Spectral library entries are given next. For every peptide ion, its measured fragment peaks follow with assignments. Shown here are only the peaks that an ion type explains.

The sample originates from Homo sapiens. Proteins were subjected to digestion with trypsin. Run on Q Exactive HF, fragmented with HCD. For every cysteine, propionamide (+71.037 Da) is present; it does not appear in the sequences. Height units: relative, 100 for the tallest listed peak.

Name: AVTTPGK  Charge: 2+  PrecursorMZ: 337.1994
BEGIN PEAKS
70.066 10% (imm. P)
72.081 50% (imm. V)
74.061 2% (imm. T)
84.081 74% (imm. K-NH3)
101.108 2% (imm. K)
129.102 41% (y1-H2O)
130.087 20% (y1-NH3)
143.118 100% (a2)
147.113 26% (y1)
155.082 2% (internal PG)
171.113 26% (b2)
183.113 4% (internal VT-H2O)
186.124 7% (y2-H2O)
201.123 2% (internal VT)
203.103 3% (internal TT)
204.134 7% (y2)
283.177 4% (y3-H2O)
292.675 4% (y6-H2O++)
301.187 88% (y3)
328.190 6% (precursor-H2O++)
402.235 7% (y4)
485.271 4% (y5-H2O)
503.283 28% (y5)
602.351 2% (y6)
END PEAKS
Estimated probability: 99%

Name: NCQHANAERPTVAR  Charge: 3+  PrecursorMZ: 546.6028
BEGIN PEAKS
175.119 64% (y1)
261.103 17% (a2)
272.169 14% (y5++)
289.097 21% (b2)
407.884 14% (y11+++)
471.232 16% (internal NAER)
507.279 26% (y9++)
508.590 22% (y13+++)
540.927 31% (precursor-NH3+++)
542.796 60% (y10++)
611.326 100% (y11++)
666.842 27% (y12-NH3++)
675.356 56% (y12++)
762.373 12% (y13++)
END PEAKS
Estimated probability: 99%